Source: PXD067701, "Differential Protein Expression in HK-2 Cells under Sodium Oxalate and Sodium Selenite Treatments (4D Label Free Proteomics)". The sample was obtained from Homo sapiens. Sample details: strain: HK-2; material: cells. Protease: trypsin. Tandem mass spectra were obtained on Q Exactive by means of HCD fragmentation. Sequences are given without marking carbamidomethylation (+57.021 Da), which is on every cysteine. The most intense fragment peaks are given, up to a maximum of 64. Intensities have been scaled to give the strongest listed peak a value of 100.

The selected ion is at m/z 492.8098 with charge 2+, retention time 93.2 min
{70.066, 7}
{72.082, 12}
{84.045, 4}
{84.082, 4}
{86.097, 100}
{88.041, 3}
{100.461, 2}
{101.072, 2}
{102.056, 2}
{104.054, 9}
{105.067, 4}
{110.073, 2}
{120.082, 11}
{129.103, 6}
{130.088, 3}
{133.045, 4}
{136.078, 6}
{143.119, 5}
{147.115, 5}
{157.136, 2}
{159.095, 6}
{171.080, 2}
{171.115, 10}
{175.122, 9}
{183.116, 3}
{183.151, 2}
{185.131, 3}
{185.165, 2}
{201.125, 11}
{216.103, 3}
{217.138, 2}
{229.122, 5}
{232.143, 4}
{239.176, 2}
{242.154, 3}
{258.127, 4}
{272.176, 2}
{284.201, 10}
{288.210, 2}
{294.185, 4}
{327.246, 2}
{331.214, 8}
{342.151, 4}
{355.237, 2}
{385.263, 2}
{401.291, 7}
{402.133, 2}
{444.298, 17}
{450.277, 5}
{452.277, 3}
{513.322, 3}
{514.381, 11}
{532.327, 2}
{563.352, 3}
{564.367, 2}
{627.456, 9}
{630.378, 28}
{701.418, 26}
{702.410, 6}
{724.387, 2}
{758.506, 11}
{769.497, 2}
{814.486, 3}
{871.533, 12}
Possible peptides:
1. LGLAWIVGR	very high, 99%
Chemical formula: C47H77N13O10
Theoretical neutral mass: 983.5916 Da
Protein: Glutathione S-transferase 3, mitochondrial (MGST3, O14880)
Protein positions: 89-97
Protein's organism: Homo sapiens
Cleavage: one end was not made by the enzyme
Fragment ions:
m/z 72.082: immonium V
m/z 86.097: immonium L/I
m/z 143.119: a2
m/z 157.136: int(LA-CO)
m/z 159.095: immonium W
m/z 171.115: b2
m/z 175.122: y1
m/z 185.131: int(LA)
m/z 232.143: y2
m/z 242.154: int(GLA)
m/z 258.127: int(AW)
m/z 284.201: b3
m/z 331.214: y3
m/z 355.237: b4
m/z 444.298: y4
m/z 630.378: y5
m/z 701.418: y6
m/z 871.533: y8